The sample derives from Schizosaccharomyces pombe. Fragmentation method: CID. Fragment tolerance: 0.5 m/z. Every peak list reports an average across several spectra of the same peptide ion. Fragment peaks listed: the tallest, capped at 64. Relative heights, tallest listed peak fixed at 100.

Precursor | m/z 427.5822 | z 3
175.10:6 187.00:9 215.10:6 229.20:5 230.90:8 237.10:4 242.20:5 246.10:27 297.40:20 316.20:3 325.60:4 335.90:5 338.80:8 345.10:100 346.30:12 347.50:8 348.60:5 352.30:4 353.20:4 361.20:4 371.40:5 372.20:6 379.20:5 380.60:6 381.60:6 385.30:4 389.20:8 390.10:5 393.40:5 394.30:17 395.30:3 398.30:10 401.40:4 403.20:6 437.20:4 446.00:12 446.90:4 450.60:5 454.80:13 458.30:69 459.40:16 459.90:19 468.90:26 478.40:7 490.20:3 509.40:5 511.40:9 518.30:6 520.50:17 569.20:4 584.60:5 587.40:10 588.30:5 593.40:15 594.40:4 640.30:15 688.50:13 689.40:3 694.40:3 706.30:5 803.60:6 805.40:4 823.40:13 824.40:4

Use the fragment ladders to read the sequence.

The 3+ precursor at m/z 427.5822 corresponds to a neutral mass of 1279.725 Da.

The y ions, taken from the C-terminus, build up from water plus a proton (19.018):
y1 175.10: +156.08 = R
y2 246.10: +71.00 = A
y4 458.30: +212.20 = a gap that could be D + P, or L/I + V
y5 587.40: +129.10 = E
y6 688.50: +101.10 = T
Delta mass, final y ion to intact peptide (MH+): 592.23 = unidentified residues

Reading the b ions from the N-terminus, with a proton (1.007) as the start:
b2 242.20: +241.19 = a gap that could be K/Q + L/I
b3 379.20: +137.00 = H
b4 478.40: +99.20 = V
b5 593.40: +115.00 = D
b6 694.40: +101.00 = T
b7 823.40: +129.00 = E

Sequence with mass gaps: (241.19 Da)HVDTE(212.20 Da)AR.

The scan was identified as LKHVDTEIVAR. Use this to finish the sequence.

LK accounts for the 241.19 gap (calc. 241.179).
IV accounts for the 212.20 gap (calc. 212.152).
Peptide mass: 1279.725 Da (calculated).

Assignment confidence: confident, 99%
Labelled peaks: [(175.10, "y1"), (246.10, "y2"), (458.30, "y4"), (587.40, "y5"), (688.50, "y6"), (520.50, "y9++"), (242.20, "b2"), (379.20, "b3"), (478.40, "b4"), (593.40, "b5"), (297.40, "b5++"), (694.40, "b6"), (823.40, "b7"), (468.90, "b8++"), (518.30, "b9++"), (511.40, "y9-H2O++"), (338.80, "b6-H2O++"), (459.90, "b8-H2O++"), (345.10, "y3 or y6++"), (459.40, "y4 13C"), (588.30, "y5 13C"), (594.40, "b5 13C"), (689.40, "y6 13C"), (824.40, "b7 13C")]